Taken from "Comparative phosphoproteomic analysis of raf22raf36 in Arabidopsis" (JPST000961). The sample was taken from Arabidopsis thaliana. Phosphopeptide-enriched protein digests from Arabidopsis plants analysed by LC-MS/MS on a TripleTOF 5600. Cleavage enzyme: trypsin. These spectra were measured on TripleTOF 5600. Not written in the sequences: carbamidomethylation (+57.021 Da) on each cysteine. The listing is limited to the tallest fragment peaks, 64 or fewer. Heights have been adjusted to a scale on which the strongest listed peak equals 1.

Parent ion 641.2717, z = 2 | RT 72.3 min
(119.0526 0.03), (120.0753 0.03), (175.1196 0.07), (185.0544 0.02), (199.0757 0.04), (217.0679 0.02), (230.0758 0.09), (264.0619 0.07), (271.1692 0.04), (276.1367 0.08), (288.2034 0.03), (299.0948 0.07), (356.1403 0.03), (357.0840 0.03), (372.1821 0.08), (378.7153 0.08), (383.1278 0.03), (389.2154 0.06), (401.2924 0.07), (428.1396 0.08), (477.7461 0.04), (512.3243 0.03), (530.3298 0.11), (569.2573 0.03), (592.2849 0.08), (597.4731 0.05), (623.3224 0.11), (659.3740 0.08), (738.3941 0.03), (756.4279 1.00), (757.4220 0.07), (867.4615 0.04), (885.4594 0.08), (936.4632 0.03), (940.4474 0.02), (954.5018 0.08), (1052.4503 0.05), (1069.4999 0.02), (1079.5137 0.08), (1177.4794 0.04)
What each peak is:
y1 +R 175.1196
y2 +L 288.2034
y3 +L 401.2924
y4 +E 530.3298
y5 +E 659.3740
y6 +P 756.4279
y6++ 378.7153
y7 +E 885.4594
y8 +S(ph) 1052.4503
b2 +ND 230.0758
y4-H2O 512.3243
y7-H2O 867.4615
y8-H3PO4 954.5018
y8-H3PO4++ 477.7461
y9-H3PO4 1069.4999
b3-H3PO4 299.0948
b4-H3PO4 428.1396
p-H3PO4++ 592.2849
Match: NDS(ph)EPEELLR
Probability: 99%
PTMs: phosphorylation on S3
Error: +0.2 ppm
Explained intensity: 67%
Cleavages seen: 8 of 9
Order not fixed by the main ion series: N1-D2